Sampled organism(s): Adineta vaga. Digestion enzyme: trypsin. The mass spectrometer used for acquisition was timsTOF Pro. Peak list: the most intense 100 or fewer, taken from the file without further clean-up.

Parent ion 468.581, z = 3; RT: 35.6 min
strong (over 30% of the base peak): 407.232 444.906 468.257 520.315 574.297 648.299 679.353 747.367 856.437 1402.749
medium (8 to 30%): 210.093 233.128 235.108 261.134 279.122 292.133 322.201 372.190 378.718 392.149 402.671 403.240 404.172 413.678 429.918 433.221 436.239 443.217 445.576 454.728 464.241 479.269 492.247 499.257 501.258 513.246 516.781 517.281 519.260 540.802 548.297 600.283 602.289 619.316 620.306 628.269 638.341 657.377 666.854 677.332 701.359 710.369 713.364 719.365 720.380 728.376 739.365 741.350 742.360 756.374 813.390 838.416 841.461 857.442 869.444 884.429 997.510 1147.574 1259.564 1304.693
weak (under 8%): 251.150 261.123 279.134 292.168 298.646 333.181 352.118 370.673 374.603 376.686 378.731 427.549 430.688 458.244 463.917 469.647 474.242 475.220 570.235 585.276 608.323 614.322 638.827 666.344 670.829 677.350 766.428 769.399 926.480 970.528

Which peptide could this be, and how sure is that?
AGKDFEVHIPYK (confidence 99%)

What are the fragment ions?
y3 at 407.23, b7 at 747.37, y4 at 520.32, a8 at 856.44, b6 at 648.30, y9^2+ at 574.30, y11^3+ at 444.91, b5 at 519.26, DFE internal at 392.15, a8 M+1 at 857.44, b8 at 884.43, y10^2+ at 638.34, y8^2+ M+1 at 517.28, y9 at 1147.57, b4 at 372.19, y11^2+ at 666.85, y5 at 657.38, y8^2+ at 516.78, b11-H2O^2+ at 620.31, FEVH internal at 513.25, y6^2+ at 378.72, b9 at 997.51, b9^2+ at 499.26, y2-H2O at 292.17